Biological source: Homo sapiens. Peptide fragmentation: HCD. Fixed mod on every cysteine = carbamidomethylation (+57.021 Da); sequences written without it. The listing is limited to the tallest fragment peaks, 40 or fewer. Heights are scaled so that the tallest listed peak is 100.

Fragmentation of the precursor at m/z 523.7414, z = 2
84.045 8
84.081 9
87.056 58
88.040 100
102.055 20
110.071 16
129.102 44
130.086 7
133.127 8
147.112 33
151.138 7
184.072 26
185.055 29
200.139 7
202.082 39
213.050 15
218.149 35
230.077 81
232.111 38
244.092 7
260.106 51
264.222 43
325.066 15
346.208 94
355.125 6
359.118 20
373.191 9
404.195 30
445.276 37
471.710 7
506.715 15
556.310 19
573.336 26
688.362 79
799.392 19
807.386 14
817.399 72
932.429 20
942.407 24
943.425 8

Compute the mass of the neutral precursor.
1045.468 Da; that is (m/z − 1.00728) times 2.

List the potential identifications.
- NDEDQVGAAK	99%

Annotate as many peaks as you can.
imm(E-H2O) = 84.045 | imm(K-NH3) = 84.081 | a1 = 87.056 | imm(D) = 88.040 | imm(E) = 102.055 | y1-H2O = 129.102 | y1-NH3 = 130.086 | y1 = 147.112 | y2-H2O = 200.139 | a2 = 202.082 | b2-NH3 = 213.050 | y2 = 218.149 | b2 = 230.077 | internal DQ = 244.092 | y4 = 346.208 | b3 = 359.118 | y5 = 445.276 | y6-NH3 = 556.310 | y6 = 573.336 | y7 = 688.362 | y8-H2O = 799.392 | y8 = 817.399 | y9 = 932.429

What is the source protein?
Prolyl 4-hydroxylase subunit alpha-1 (P4HA1, P13674), residues 123 to 132.